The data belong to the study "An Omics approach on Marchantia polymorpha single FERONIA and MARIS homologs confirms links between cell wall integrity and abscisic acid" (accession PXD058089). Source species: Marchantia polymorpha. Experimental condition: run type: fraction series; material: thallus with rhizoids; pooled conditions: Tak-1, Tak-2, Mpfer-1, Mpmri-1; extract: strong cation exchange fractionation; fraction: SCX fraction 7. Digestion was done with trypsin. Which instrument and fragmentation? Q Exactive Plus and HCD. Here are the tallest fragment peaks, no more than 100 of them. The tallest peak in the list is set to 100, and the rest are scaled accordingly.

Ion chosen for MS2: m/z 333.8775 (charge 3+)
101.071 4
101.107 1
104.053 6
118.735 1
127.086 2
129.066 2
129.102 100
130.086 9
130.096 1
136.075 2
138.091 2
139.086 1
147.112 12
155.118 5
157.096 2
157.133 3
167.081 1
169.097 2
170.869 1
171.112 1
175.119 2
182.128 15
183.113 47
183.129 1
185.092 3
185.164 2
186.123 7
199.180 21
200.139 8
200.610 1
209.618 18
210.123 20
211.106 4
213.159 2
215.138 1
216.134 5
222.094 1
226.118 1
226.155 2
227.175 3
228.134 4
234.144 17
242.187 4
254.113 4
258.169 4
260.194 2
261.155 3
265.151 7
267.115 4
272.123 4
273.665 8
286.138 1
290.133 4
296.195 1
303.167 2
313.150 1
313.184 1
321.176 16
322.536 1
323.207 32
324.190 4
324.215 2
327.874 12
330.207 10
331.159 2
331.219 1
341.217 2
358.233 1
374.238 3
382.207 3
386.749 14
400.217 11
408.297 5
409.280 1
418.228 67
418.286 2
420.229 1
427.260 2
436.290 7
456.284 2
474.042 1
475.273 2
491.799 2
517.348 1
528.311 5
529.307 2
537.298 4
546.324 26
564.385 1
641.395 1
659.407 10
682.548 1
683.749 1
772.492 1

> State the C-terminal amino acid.
Residue: lysine (K).

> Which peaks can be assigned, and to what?
147.112: y1+, 234.144: y2+, 321.176: y3+, 418.228: y4+, 209.618: y4++, 546.324: y5+, 273.665: y5++, 659.407: y6+, 330.207: y6++, 772.492: y7+, 386.749: y7++, 258.169: y7+++, 228.134: b2+, 341.217: b3+, 427.260: b8++, 129.102: y1-H2O+, 130.086: y1-NH3+, 216.134: y2-H2O+, 303.167: y3-H2O+, 400.217: y4-H2O+, 200.610: y4-H2O++, 528.311: y5-H2O+, 265.151: y5-NH3++, 641.395: y6-H2O+, 210.123: b2-H2O+, 211.106: b2-NH3+, 323.207: b3-H2O+, 324.190: b3-NH3+, 564.385: b5-H2O+, 331.219: b6-H2O++, 101.071: a1+, 200.139: a2+, 327.874: p-H2O+++, 157.096: internal PS-CO, 167.081: internal PS-H2O, 185.092: internal PS, 185.164: internal VL-CO, 199.180: internal LI-CO, 213.159: internal VL, 226.155: internal KP, 227.175: internal LI, 242.187: internal IK, 254.113: internal PSS-H2O, 272.123: internal PSS, 313.184: internal KPS, 101.107: imm(K)

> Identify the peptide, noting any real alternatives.
QVLIKPSSK
Posterior probability: 99%